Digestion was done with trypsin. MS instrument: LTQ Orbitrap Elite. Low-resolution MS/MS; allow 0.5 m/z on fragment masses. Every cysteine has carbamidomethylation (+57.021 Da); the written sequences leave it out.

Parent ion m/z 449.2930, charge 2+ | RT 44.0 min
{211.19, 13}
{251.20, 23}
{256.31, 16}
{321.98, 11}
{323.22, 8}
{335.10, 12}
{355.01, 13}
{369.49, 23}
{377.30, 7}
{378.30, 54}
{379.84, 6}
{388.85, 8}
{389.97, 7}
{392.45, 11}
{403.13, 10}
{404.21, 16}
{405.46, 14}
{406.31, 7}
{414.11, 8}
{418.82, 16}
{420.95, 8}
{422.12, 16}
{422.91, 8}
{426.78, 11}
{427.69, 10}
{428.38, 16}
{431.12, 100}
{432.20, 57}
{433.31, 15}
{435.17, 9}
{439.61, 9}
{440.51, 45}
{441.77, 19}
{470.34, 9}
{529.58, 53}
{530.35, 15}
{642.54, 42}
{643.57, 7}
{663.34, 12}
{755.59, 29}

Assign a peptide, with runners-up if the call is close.
AALLTPIAK
P(correct): 0.99

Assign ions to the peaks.
428.38 (y4), 529.58 (y5), 642.54 (y6), 321.98 (y6++), 755.59 (y7), 378.30 (y7++), 414.11 (y8++), 256.31 (b3), 470.34 (b5), 369.49 (b4 or y7-H2O++), 440.51 (precursor-H2O++), 643.57 (y6 M+1)

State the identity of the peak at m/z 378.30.
The m/z 378.30 peak is y7++, meaning the last 7 residues (LLTPIAK), charge 2+.

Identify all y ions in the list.
y4, y5, y6, y7 and y8.

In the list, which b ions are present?
b3 and b5.

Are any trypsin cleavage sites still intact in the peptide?
Zero missed sites.